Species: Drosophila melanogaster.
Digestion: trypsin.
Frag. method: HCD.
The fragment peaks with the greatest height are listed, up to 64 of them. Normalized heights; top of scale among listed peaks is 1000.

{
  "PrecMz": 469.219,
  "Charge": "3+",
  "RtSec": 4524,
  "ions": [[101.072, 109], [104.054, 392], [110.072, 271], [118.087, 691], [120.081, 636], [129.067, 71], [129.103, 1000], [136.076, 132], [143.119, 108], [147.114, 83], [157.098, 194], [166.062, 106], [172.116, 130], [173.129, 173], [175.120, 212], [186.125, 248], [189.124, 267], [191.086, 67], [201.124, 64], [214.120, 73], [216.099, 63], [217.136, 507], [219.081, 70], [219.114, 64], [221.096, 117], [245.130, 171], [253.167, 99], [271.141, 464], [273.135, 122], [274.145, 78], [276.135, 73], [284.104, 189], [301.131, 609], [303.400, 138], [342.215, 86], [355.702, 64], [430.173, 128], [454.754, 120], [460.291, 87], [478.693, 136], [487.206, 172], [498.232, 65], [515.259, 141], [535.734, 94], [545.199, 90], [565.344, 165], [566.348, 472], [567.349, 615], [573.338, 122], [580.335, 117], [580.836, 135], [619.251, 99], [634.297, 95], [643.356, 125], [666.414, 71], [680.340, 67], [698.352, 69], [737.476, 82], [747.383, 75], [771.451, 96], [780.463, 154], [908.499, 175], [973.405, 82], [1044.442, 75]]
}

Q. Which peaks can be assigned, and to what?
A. 118.087 (y1 +V); 189.124 (y2 +A); 301.131 (b2 +YH); 430.173 (b3 +E); 545.199 (b4 +D); 973.405 (b8); 487.206 (b8^2+); 535.734 (b9^2+ +P); 478.693 (b8-NH3^2+); 273.135 (a2); 101.072 (Q immonium); 110.072 (H immonium); 120.081 (F immonium); 136.076 (Y immonium)

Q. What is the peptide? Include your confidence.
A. YHEDGKDQPFAV (0.99)

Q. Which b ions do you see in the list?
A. b2, b3, b4, b8 and b9.

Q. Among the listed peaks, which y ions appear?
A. y1 and y2.

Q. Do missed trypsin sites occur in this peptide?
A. Missed cleavages: 1; C-terminal to K6.

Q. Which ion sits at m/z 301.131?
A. Identity of m/z 301.131: b2 - the first 2 residues (YH), charge 1+.